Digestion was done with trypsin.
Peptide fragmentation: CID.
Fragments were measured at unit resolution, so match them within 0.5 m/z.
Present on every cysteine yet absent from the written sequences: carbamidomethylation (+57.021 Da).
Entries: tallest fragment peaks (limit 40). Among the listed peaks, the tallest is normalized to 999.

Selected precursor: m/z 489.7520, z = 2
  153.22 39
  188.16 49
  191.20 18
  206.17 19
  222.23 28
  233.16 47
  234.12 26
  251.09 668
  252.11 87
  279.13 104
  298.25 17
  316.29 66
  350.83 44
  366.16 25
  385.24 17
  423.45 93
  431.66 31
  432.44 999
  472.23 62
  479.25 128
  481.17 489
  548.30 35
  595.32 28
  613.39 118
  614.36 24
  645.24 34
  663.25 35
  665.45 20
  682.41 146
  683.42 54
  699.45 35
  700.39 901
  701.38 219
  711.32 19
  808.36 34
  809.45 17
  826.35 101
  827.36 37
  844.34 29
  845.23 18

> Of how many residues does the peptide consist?
It has 7 residues.

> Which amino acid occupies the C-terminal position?
It is lysine (K).

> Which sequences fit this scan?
{"DYSK(+6)YYK(+6)": "99%"}

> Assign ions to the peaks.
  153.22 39 [y1]
  188.16 49 [?]
  191.20 18 [?]
  206.17 19 [?]
  222.23 28 [?]
  233.16 47 [?]
  234.12 26 [?]
  251.09 668 [a2]
  252.11 87 [?]
  279.13 104 [b2]
  298.25 17 [?]
  316.29 66 [y2]
  350.83 44 [y5++]
  366.16 25 [b3]
  385.24 17 [?]
  423.45 93 [y6-H2O++]
  431.66 31 [?]
  432.44 999 [y6++]
  472.23 62 [a4]
  479.25 128 [y3]
  481.17 489 [prec-H2O++]
  548.30 35 [?]
  595.32 28 [y4-H2O]
  613.39 118 [y4]
  614.36 24 [y4 13C]
  645.24 34 [b5-H2O]
  663.25 35 [b5]
  665.45 20 [?]
  682.41 146 [y5-H2O]
  683.42 54 [?]
  699.45 35 [?]
  700.39 901 [y5]
  701.38 219 [y5 13C]
  711.32 19 [?]
  808.36 34 [b6-H2O]
  809.45 17 [?]
  826.35 101 [b6]
  827.36 37 [b6 13C]
  844.34 29 [?]
  845.23 18 [?]